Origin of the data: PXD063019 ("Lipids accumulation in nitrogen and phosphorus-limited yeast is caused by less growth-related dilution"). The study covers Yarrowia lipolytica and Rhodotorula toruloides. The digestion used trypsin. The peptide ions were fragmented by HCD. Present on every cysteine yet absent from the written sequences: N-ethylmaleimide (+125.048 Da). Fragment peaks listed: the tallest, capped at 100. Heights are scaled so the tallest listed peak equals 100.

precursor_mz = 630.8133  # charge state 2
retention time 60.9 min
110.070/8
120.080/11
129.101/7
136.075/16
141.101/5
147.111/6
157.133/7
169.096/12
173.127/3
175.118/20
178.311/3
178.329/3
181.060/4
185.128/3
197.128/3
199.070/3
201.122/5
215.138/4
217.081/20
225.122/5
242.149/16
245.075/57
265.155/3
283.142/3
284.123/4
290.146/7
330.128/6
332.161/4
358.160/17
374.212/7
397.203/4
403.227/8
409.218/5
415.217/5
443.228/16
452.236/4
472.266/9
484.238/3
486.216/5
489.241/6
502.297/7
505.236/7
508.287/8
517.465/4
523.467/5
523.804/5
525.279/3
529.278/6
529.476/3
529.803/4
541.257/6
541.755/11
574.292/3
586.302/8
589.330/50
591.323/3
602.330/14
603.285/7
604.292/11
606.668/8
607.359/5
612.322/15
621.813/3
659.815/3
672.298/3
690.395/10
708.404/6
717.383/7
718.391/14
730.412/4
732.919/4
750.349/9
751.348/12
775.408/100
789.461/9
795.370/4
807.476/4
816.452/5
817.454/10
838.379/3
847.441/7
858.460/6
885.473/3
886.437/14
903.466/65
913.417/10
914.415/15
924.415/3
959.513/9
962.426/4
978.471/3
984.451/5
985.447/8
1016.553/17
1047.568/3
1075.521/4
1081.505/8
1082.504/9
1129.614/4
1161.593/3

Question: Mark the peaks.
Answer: 175.118 (y1), 290.146 (y2), 403.227 (y3), 502.297 (y4), 589.330 (y5), 775.408 (y6), 903.466 (y7), 452.236 (y7^2), 1016.553 (y8), 245.075 (b2), 358.160 (b3), 486.216 (b4), 672.298 (b5), 886.437 (y7-NH3), 443.228 (y7-H2O^2), 217.081 (a2), 621.813 (parent-H2O^2), 242.149 (internal IQ), 415.217 (internal SVID)

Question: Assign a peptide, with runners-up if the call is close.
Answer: DEIQWSVIDR, 99%

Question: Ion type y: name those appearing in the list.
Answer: y1, y2, y3, y4, y5, y6, y7 and y8.